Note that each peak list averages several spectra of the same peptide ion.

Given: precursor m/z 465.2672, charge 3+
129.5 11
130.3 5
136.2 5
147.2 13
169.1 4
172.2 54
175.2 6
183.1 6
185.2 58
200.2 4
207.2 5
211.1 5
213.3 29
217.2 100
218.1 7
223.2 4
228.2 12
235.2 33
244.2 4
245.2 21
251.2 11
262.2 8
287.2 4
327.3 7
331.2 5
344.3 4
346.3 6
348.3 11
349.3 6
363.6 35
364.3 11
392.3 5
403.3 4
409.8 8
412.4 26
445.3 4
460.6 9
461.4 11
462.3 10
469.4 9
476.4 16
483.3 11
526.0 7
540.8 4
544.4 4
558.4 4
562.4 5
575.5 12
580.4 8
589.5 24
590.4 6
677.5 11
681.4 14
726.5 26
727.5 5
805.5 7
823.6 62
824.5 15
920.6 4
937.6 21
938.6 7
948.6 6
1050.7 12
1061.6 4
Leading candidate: MLVINPHLITDK
Posterior probability: 99%
PTMs: none | Formula: C63H108N16O17S | Calculated monoisotopic mass: 1392.7799 Da | Cleavages seen: 9 of 11
Assignments:
147.2 → y1
217.2 → a2
228.2 → b2-NH3
244.2 → y2-H2O
245.2 → b2
262.2 → y2
344.3 → b3
346.3 → y3-NH3
363.6 → y6++
412.4 → y7++
469.4 → y8++
476.4 → y4
526.0 → y9++
575.5 → y10++
589.5 → y5
590.4 → y5 M+1
726.5 → y6
727.5 → y6 M+1
805.5 → b7
823.6 → y7
824.5 → y7 M+1
937.6 → y8
938.6 → y8 M+1
1050.7 → y9

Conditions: The sample is from Zea mays. Precursor fragmentation: HCD. Low-resolution MS/MS; allow 0.5 m/z on fragment masses.